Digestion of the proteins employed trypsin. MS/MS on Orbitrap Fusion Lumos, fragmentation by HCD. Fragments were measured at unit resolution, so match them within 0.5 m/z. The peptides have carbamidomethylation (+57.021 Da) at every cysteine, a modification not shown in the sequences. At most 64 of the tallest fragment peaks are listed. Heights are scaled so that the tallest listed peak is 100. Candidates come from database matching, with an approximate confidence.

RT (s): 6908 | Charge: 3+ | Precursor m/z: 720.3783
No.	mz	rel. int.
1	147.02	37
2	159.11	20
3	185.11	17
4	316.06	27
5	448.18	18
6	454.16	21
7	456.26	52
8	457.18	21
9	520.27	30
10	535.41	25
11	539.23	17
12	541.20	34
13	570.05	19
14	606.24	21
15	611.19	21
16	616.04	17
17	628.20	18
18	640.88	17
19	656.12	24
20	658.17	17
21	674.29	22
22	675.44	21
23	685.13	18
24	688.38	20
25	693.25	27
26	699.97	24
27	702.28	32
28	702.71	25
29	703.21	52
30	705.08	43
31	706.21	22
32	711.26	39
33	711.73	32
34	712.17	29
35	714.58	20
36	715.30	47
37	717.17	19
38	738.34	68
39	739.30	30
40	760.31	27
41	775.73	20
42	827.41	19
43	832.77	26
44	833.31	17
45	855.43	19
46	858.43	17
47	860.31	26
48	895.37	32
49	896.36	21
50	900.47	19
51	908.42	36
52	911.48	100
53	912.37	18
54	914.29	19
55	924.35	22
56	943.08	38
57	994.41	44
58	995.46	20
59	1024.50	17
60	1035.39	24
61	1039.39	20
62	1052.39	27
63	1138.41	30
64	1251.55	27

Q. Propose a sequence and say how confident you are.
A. KSPEVPEQVIQWPAIM[+15.9949]YK 0.99

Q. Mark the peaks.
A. 147.02 y1+ | 738.34 y6+ | 924.35 y7+ | 1052.39 y8+ | 541.20 b5+ | 895.37 b8+ | 448.18 b8++ | 994.41 b9+ | 711.26 b12++ | 760.31 b13++ | 1035.39 y8-NH3+ | 702.28 b12-H2O++ | 714.58 precursor-H2O+++ | 159.11 immonium W | 739.30 y6+ isotope | 896.36 b8+ isotope | 995.46 b9+ isotope

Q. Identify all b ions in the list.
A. b5, b8, b9, b12 and b13.